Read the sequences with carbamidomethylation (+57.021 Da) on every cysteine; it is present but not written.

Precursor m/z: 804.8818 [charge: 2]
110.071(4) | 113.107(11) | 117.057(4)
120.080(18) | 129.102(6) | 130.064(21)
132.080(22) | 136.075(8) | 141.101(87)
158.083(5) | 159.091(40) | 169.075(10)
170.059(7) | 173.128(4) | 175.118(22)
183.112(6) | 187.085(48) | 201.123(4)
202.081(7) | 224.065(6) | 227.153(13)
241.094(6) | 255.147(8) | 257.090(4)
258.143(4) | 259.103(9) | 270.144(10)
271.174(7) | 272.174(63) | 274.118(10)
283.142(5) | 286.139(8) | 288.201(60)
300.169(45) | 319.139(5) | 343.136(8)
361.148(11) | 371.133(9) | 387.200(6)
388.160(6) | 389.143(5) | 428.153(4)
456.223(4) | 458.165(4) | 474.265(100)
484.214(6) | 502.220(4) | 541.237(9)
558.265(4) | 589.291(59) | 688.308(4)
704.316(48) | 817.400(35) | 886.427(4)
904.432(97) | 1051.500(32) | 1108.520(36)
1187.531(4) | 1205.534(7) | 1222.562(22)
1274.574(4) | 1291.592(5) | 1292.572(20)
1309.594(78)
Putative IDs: {"LWSNGFSLDDGELR": "probable", "WLSNGFSLDDGELR": "unlikely"}
The peaks leave doubt about the order of one residue pair.
Molecular formula: C71H105N19O24
Theoretical neutral mass: 1607.7580 Da
Precursor mass error: -5.6 ppm
Matched intensity: 72%
Backbone bonds with an ion: 11 of 13
Protein: UBX domain-containing protein 2B (UBXN2B, Q14CS0)
Protein positions: 148-161
Taxon: Homo sapiens
Order taken from the database: L1-W2, G11-E12
Ions assigned, taking the likeliest candidate: F immonium (120.08) | W immonium (159.09) | internal SL-CO (173.13) | y1 (175.12) | internal SL-H2O (183.11) | internal SL (201.12) | internal SN (202.08) | internal SNG-H2O (241.09) | internal SNG (259.10) | y2-NH3 (271.17) | a2 (272.17) | internal WS (274.12) | y2 (288.20) | b2 (300.17) | internal NGF (319.14) | b3 (387.20) | internal WSN (388.16) | y4 (474.27) | b4-NH3 (484.21) | b5-NH3 (541.24) | b5 (558.27) | y5 (589.29) | b6-NH3 (688.31) | y6 (704.32) | y7 (817.40) | y8-H2O (886.43) | y8 (904.43) | y9 (1051.50) | y10 (1108.52) | y11-NH3 (1205.53) | y11 (1222.56) | y12-H2O (1291.59) | y12-NH3 (1292.57) | y12 (1309.59)

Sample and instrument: Origin (species): Homo sapiens. Digestion of the proteins employed trypsin. Fragmented using HCD.